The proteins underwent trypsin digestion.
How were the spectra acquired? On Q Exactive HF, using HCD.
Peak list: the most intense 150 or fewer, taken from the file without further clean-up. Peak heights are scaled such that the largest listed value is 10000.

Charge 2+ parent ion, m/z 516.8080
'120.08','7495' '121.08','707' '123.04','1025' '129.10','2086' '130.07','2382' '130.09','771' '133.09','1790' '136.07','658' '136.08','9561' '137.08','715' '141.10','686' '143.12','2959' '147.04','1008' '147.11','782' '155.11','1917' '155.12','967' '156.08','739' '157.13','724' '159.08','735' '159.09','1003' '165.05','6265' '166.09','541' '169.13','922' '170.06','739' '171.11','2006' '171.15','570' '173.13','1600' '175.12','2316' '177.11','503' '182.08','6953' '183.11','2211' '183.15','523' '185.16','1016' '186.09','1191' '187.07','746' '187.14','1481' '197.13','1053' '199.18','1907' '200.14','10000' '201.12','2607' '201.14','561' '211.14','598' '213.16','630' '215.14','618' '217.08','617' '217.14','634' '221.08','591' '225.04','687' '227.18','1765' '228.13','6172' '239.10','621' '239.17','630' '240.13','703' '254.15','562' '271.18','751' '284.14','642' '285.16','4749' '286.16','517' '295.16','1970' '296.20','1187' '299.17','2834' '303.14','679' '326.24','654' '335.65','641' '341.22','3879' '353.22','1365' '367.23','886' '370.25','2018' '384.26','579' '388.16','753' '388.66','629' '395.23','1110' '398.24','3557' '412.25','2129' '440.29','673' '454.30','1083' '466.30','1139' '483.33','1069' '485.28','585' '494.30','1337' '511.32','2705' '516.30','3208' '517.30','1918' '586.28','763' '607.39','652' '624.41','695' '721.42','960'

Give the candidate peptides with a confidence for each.
VANILINLY
How sure: secure, 99%

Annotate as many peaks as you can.
136.08 = immonium Y, 182.08 = y1, 285.16 = b3, 341.22 = internal-NIL, 398.24 = b4, 143.12 = a2, 299.17 = internal-ANI, 511.32 = b5, 412.25 = internal-ANIL, 370.25 = a4, 171.11 = b2, 295.16 = y2, 494.30 = b5-NH3, 454.30 = internal-NILI, 483.33 = a5, 721.42 = b7-NH3, 137.08 = immonium Y isotope, 624.41 = b6, 607.39 = b6-NH3, 286.16 = b3 isotope

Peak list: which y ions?
y1 and y2.

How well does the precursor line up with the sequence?
Error in ppm: -0.1 (calculated m/z 516.8080).